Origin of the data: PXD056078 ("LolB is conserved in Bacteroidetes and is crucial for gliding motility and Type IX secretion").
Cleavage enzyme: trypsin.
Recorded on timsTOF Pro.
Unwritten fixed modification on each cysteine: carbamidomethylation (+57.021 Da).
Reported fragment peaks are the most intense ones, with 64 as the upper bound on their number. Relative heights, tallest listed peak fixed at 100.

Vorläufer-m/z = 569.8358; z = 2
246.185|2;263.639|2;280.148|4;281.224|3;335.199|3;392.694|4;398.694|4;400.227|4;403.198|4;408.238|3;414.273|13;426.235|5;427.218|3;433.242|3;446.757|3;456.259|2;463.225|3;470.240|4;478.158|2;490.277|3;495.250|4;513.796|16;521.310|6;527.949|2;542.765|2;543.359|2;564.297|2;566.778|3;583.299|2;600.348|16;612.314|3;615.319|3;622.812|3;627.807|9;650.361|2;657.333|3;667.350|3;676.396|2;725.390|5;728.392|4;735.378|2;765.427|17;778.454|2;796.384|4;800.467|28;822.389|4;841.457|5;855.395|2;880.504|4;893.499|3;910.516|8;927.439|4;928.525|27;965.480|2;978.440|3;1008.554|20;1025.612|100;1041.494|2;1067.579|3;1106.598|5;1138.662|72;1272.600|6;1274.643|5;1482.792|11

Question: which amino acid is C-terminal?
Residue: lysine (K).

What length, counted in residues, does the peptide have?
The peptide has 10 residues.

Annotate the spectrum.
- y2, 246.185
- y4, 414.273
- b4, 426.235
- y8-NH3^2, 456.259
- b5-H2O, 521.310
- y5, 600.348
- internal PQSLW, 612.314
- b6, 725.390
- y7, 800.467
- b8, 893.499
- y8-H2O, 910.516
- y8, 928.525
- y9-NH3, 1008.554
- parent, 1138.662

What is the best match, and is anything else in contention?
IPQSLWPAVK (near certain)